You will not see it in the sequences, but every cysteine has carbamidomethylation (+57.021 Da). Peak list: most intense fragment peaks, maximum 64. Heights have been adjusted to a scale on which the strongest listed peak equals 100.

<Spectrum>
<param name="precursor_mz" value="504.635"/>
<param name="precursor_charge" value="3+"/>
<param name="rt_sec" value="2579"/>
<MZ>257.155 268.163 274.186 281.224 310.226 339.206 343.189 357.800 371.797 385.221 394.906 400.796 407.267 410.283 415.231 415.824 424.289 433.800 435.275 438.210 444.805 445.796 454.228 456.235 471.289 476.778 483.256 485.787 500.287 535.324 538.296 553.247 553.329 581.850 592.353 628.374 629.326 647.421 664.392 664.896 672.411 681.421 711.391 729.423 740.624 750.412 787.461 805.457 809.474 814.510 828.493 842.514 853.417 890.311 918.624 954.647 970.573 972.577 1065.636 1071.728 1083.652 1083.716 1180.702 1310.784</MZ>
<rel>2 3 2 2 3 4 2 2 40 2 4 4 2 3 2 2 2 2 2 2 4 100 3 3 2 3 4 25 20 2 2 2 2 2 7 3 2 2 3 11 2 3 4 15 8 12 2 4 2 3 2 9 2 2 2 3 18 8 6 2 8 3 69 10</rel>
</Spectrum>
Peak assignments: internal PIG 268.163 | y2 274.186 | y3-H2O 385.221 | internal FPIG 415.231 | y9-H2O++ 476.778 | y4-NH3 483.256 | y9++ 485.787 | y4 500.287 | y11-H2O++ 581.850 | y5 628.374 | y12++ 664.392 | y6 729.423 | y7 842.514 | y9 970.573 | y10-H2O 1065.636 | y10 1083.652 | y11 1180.702
Best candidate: ALFPIGALTKPEVR (prob. 99%)
PTMs: none; Share of listed intensity explained: 40%; Cleavages seen: 9 of 13; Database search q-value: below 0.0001; Protein: tRNA-specific 2-thiouridylase MnmA (mnmA, A5FHA9); Residues: 167-180; Order not shown by the fragments: A1-L2, G6-A7, P11-E12, V13-R14

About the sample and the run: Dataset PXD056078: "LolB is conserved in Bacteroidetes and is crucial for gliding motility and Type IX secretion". The sample material stems from Flavobacterium johnsoniae. The protease here was trypsin. Spectra were acquired on timsTOF Pro.